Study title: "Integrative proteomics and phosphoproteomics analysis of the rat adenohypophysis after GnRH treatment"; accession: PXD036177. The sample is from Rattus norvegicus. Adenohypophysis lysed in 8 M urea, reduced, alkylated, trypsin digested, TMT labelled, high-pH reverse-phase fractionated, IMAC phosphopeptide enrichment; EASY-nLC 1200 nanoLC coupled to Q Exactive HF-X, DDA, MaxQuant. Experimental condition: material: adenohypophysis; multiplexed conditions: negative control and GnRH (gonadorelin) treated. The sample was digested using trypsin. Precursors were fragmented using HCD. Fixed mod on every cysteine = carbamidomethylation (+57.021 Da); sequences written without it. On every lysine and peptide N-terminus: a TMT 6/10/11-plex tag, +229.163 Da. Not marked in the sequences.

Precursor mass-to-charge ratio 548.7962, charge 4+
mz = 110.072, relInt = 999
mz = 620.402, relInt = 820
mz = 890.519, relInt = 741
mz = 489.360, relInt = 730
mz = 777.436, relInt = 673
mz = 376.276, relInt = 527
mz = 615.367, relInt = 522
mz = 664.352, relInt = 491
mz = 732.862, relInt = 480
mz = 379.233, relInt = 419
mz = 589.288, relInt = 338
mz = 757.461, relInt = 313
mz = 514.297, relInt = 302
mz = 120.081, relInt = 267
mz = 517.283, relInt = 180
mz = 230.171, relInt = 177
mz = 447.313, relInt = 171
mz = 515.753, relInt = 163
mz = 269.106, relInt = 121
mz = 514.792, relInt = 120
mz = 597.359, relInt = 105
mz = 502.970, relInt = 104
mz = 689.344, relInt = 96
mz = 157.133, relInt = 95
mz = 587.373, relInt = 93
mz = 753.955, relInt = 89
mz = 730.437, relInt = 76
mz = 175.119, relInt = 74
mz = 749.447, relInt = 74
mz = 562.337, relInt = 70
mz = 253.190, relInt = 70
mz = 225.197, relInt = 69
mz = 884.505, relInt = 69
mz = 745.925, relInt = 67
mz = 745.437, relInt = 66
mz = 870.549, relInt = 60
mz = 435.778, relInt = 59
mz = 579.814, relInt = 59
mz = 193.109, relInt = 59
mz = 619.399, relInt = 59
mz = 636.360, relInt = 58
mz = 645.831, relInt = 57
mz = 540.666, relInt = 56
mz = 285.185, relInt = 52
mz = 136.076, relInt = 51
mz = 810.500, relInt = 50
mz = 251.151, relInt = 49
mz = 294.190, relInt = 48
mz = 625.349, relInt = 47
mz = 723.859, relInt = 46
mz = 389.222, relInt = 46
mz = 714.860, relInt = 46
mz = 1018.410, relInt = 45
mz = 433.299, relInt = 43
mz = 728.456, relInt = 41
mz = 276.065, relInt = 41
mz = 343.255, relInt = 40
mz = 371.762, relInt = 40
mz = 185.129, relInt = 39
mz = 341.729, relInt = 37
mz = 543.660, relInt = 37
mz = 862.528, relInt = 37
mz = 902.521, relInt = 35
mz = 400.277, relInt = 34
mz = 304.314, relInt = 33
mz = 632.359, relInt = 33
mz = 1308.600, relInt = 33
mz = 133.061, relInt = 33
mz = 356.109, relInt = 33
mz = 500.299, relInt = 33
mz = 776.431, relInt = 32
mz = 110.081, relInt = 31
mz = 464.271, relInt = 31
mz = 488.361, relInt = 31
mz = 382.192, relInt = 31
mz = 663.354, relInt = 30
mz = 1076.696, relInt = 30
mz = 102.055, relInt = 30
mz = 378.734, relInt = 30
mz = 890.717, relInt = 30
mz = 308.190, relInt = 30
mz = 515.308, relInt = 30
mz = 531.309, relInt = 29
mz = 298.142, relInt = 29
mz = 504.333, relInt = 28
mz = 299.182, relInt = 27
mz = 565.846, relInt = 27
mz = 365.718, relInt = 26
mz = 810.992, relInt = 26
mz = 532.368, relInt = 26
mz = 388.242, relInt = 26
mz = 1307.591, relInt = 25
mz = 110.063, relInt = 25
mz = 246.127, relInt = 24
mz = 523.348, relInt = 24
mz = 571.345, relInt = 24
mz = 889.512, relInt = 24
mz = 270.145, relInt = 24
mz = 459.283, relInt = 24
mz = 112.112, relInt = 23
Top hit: LGNTISSLFGGGTSSDAK with a sodium ion in place of a proton (+21.982 Da) (unlocalised) (confidence 0.90)
Observed mass: 2191.156 Da
Annotation:
- 120.081: Imm-F
- 230.171: whole tag
- 343.255: b1
- 376.276: y1
- 400.277: b2
- 447.313: y2
- 515.753: y9(2+)
- 587.373: a4
- 589.288: y10(2+)
- 597.359: b4-H2O
- 615.367: b4
- 645.831: y11(2+)
- 689.344: y12(2+)
- 723.859: y13-H2O(2+)
- 728.456: b5
- 732.862: y13(2+)
- 884.505: b7-H2O
- 902.521: b7